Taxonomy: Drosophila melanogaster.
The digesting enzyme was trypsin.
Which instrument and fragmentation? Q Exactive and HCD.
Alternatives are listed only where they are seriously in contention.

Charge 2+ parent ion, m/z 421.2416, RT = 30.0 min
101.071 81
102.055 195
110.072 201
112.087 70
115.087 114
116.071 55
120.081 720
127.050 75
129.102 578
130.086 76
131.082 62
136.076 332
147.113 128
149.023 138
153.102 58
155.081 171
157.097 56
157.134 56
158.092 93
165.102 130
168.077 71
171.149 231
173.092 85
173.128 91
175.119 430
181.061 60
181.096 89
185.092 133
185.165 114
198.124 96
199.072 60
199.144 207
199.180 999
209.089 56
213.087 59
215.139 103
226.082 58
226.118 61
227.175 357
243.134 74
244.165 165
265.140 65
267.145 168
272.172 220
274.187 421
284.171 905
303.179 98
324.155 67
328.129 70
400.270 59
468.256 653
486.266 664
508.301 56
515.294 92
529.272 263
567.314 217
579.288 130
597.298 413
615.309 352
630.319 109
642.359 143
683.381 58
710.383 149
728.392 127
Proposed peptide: LEIVDRP
Assignment confidence: 98%
Alternatives: none in contention
Elemental formula: C37H64N10O12; Theoretical neutral mass: 840.4705 Da; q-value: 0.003; Source protein: SH2/SH3 adapter protein dreadlocks (dock, Q8IPW2); Taxon: Drosophila melanogaster; Precursor neutral mass: 840.469 Da; Specificity: one end was not made by the enzyme; Order not shown by the fragments: V4-D5
Annotation:
101.071 81 ?
102.055 195 imm E
110.072 201 ?
112.087 70 imm R-NH3
115.087 114 ?
116.071 55 y1
120.081 720 ?
127.050 75 ?
129.102 578 ?
130.086 76 ?
131.082 62 ?
136.076 332 ?
147.113 128 ?
149.023 138 ?
153.102 58 ?
155.081 171 ?
157.097 56 ?
157.134 56 ?
158.092 93 ?
165.102 130 ?
168.077 71 ?
171.149 231 ?
173.092 85 ?
173.128 91 ?
175.119 430 ?
181.061 60 ?
181.096 89 ?
185.092 133 ?
185.165 114 ?
198.124 96 ?
199.072 60 ?
199.144 207 ?
199.180 999 ?
209.089 56 ?
213.087 59 ?
215.139 103 a2
226.082 58 ?
226.118 61 ?
227.175 357 ?
243.134 74 b2
244.165 165 ?
265.140 65 ?
267.145 168 ?
272.172 220 y2
274.187 421 ?
284.171 905 ?
303.179 98 ?
324.155 67 ?
328.129 70 ?
400.270 59 ?
468.256 653 y4-H2O
486.266 664 y4
508.301 56 ?
515.294 92 ?
529.272 263 ?
567.314 217 ?
579.288 130 ?
597.298 413 ?
615.309 352 ?
630.319 109 ?
642.359 143 ?
683.381 58 ?
710.383 149 y6-H2O
728.392 127 y6